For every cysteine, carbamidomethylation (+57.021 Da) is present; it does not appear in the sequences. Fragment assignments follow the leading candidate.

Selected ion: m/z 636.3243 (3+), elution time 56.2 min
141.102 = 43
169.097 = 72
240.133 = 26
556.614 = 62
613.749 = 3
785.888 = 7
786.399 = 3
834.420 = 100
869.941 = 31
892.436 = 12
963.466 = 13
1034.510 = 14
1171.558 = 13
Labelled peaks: 834.420 = y(16)++ | 169.097 = b(2)+ | 556.614 = y(16)+++ | 141.102 = a(2)+ | 869.941 = y(17)++ | 240.133 = b(3)+ | 1034.510 = y(10)+ | 1171.558 = y(11)+ | 963.466 = y(9)+ | 892.436 = y(8)+ | 785.888 = y(15)++
Suggested sequence: APAPAAEKHAASEAETTVR (90%)
Elemental formula: C80H131N25O29
Calculated monoisotopic mass: 1905.9545 Da
Error: -1.8 ppm
Matched intensity: 98%
Bonds covered: 7 of 18
Source protein: Chemotaxis protein CheA (cheA, Q88EW4)
Residues: 346-364
Taxon: Pseudomonas putida
Precursor neutral mass: 1905.951 Da
Order not fixed by the main ion series: A1-P2, A5-K8, S12-R19

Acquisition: The sample analysed here came from Pseudomonas putida KT2440. Sample details: strain: PaW85 (KT2440 isogenic); material: whole cells; genotype: wild type; medium: M9 glucose + casamino acids; time: mid-log phase. Digestion protease: trypsin. MS/MS acquired on LTQ Orbitrap XL.